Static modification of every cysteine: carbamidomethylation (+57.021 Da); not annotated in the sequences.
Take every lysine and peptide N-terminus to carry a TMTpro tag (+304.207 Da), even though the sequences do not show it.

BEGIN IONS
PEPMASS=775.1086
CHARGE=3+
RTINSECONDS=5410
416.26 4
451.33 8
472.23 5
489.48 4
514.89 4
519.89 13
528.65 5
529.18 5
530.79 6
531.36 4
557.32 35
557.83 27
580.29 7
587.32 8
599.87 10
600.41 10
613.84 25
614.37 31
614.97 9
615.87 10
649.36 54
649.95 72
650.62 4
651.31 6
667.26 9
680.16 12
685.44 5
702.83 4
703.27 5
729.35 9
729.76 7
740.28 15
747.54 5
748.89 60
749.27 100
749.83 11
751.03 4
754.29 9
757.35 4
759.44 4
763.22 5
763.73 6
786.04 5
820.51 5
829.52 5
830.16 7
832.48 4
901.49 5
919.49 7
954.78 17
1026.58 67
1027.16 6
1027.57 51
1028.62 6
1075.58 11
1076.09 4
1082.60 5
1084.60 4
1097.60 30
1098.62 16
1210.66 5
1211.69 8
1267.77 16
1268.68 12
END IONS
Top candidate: LAPVFSHGLAPAEVVDAAVR - confident
Modifications: only the fixed ones | Precursor error: +0.8 ppm | Backbone bonds with an ion: 12 of 19 | Protein match: Methyltransferase domain-containing protein (KY5_6798, A0A291QJY1) | Protein's organism: Streptomyces formicae | Residues the ladder does not order: L1-A2, P3-V4, P11-E13, A17-V19
Identified fragments: 416.26 -> y4+, 489.48 -> b2+, 531.36 -> y5+, 557.32 -> b8++, 613.84 -> b9++, 649.36 -> b10++, 685.44 -> b4+, 702.83 -> y14++, 729.35 -> y7+, 832.48 -> b5+, 901.49 -> b6-H2O+, 919.49 -> b6+, 954.78 -> b16++, 1026.58 -> y10+, 1075.58 -> b19++, 1097.60 -> y11+, 1098.62 -> y11+ isotope, 1210.66 -> y12+, 1267.77 -> y13+, 1268.68 -> y13+ isotope

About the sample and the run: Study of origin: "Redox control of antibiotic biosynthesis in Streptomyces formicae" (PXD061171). The sample material stems from Streptomyces formicae. Sample conditions: material: whole-cell biomass; medium: SFM agar; time: 5 days growth. Protease: trypsin. Measured on Orbitrap Eclipse (CID). Fragment m/z values are accurate only to about 0.5.